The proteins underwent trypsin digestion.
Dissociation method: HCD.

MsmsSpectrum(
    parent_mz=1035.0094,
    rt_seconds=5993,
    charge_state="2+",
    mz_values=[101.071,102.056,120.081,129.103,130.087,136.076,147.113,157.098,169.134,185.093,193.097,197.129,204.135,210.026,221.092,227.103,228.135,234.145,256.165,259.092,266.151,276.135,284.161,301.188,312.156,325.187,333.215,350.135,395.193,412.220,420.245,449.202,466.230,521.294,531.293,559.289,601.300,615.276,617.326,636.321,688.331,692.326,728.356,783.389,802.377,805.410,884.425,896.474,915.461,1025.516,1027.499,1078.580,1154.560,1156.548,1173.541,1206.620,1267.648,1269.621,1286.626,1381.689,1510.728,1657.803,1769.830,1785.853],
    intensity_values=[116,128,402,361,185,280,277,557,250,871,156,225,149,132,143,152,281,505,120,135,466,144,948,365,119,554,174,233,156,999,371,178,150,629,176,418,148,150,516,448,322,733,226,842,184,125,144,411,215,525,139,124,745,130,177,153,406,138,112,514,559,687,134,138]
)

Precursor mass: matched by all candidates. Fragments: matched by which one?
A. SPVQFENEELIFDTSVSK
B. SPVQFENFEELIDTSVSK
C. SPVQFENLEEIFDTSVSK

The answer is C, SPVQFENLEEIFDTSVSK. Looking at matched b and y ions, we get 21 for A, 17 for B and 24 for C.

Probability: 0.99
Fragment matches: 101.071 is Imm-Q | 102.056 is Imm-E | 120.081 is Imm-F | 129.103 is y1-H2O | 130.087 is y1-NH3 | 147.113 is y1 | 157.098 is a2 | 169.134 is int(PV-CO) | 185.093 is b2 | 197.129 is int(PV) | 228.135 is int(VQ) | 234.145 is y2 | 256.165 is a3 | 259.092 is int(EE) | 266.151 is b3-H2O | 276.135 is int(QF) | 284.161 is b3 | 325.187 is int(PVQ) | 333.215 is y3 | 395.193 is b4-NH3 | 412.220 is b4 | 420.245 is y4 | 521.294 is y5 | 531.293 is a5 | 559.289 is b5 | 601.300 is int(PVQFE) | 636.321 is y6 | 688.331 is b6 | 783.389 is y7 | 802.377 is b7 | 884.425 is y15-H2O^2 | 896.474 is y8 | 915.461 is b8 | 1025.516 is y9 | 1154.560 is y10 | 1173.541 is b10 | 1267.648 is y11 | 1286.626 is b11 | 1381.689 is y12 | 1510.728 is y13 | 1657.803 is y14 | 1785.853 is y15